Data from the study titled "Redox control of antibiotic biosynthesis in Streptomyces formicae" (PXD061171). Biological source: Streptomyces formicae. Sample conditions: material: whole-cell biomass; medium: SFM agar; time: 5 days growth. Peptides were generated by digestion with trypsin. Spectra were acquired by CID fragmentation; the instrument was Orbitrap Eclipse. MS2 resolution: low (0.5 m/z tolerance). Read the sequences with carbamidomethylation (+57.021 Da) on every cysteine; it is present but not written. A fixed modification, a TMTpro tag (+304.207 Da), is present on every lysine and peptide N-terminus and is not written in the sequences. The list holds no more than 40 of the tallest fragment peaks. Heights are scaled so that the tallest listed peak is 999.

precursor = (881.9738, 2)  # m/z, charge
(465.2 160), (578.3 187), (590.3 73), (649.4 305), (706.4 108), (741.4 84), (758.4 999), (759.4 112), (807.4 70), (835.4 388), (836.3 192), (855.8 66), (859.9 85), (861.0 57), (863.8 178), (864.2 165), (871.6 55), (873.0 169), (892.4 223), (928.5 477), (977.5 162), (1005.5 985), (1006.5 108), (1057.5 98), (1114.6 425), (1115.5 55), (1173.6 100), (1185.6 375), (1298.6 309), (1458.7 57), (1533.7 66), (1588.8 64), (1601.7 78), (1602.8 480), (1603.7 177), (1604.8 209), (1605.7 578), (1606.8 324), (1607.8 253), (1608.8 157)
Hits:
1) CLAGEGIPAGGTISR, probability 99%
Precursor mass error: -2.1 ppm | Intensity explained: 68% | Backbone bonds with an ion: 9 of 14 | Species: Streptomyces formicae | Precursor neutral mass: 1761.933 Da
Annotated peaks:
mz,ion
465.2,b1
578.3,b2
590.3,y6
649.4,b3
706.4,b4
741.4,y8-NH3
758.4,y8
759.4,y8 M+1
807.4,a5
835.4,b5
836.3,b5 M+1
871.6,y9
873.0,precursor-H2O++
892.4,b6
928.5,y10
977.5,a7
1005.5,b7
1006.5,b7 M+1
1057.5,y11
1114.6,y12
1115.5,y12 M+1
1173.6,b9
1185.6,y13
1298.6,y14
1588.8,b14